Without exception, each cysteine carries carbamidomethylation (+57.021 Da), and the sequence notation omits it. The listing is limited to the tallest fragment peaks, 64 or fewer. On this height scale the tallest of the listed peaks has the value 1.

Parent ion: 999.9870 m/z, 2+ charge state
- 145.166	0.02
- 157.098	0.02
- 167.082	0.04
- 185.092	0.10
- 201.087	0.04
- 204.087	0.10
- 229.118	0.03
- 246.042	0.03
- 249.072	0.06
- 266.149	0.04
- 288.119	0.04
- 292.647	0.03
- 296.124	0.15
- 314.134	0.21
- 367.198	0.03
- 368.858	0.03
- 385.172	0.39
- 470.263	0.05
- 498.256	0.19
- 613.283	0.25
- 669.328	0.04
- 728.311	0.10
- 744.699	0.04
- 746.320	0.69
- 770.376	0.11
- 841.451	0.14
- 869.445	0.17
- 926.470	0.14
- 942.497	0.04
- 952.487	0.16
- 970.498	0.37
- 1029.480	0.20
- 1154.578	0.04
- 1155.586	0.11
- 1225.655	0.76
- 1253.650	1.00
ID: APETRSQVTPSVPSEALDD
Certainty: 0.90
Modified residues: none
Elemental formula: C83H135N23O34
Explained intensity: 89%
Cleavages seen: 6 of 18
Residues whose order the peaks leave open: A1-Q7, P10-S11, P13-L17
Fragment matches:
m/z 1253.650: b12
m/z 1225.655: a12
m/z 746.320: y7
m/z 385.172: int PSEA
m/z 970.498: b9
m/z 613.283: int PSEALD
m/z 314.134: int PSE
m/z 1029.480: y10
m/z 498.256: int PSEAL
m/z 869.445: b8
m/z 952.487: b9-H2O
m/z 296.124: int PSE-H2O
m/z 841.451: a8
m/z 770.376: b7
m/z 185.092: int PS
m/z 728.311: y7-H2O
m/z 249.072: y2
m/z 288.119: int SEA
m/z 1154.578: b11
m/z 942.497: a9
m/z 167.082: int PS-H2O
m/z 201.087: int EA
m/z 229.118: int LD
m/z 157.098: int PS-CO

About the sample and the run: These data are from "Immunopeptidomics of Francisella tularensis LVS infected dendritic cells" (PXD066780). Digestion: none; peptides measured without protease treatment. Instrument used: Q Exactive.